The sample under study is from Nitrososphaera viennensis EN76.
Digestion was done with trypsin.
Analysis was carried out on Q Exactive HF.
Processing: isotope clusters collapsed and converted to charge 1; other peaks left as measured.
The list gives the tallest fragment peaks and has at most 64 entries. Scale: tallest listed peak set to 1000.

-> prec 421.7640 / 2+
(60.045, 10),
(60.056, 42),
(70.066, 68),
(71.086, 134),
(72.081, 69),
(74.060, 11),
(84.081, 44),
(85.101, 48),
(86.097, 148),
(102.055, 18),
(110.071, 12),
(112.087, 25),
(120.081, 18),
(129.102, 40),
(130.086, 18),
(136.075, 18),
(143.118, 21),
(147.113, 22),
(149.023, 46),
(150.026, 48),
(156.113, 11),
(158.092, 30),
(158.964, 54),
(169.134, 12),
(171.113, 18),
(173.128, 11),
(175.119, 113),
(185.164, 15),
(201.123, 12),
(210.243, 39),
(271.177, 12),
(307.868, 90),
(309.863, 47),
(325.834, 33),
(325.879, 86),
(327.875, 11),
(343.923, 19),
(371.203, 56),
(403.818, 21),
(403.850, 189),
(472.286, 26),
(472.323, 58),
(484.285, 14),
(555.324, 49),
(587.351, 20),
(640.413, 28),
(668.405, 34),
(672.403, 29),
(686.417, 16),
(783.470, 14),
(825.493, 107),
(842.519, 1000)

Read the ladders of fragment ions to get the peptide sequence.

Neutral mass 841.513 Da (precursor m/z 421.7640, 2+).

y ladder from the C-terminus, baseline water + proton = 19.018:
y1 175.119: +156.101 = R
y(n) 472.323: +297.204 = residues not identified by this step
y(n) 587.351: +115.028 = D
y(n) 686.417: +99.066 = V
Remainder from the last y ion to MH+: 156.10 = R

The b ions, taken from the N-terminus, build up from a proton (1.007):
b(n) 371.203: +370.196 = residues not identified by this step
b(n) 484.285: +113.082 = L/I
b(n) 555.324: +71.039 = A
b(n) 668.405: +113.081 = L/I
Remainder from the last b ion to MH+ minus water: 156.11 = R

The assignment is RVDLALR, and calculation gives its mass as 841.513 Da. Note that the steps do not separate L from I.

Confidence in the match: confident
Marked peaks:
175.12	y1
472.32	y4
587.35	y5
686.42	y6
371.20	b3
484.29	b4
555.32	b5
668.41	b6
158.09	y1-NH3
271.18	y2-NH3
640.41	a6
842.52	prec
72.08	imm(V)
86.10	imm(L/I)
112.09	imm(R-NH3)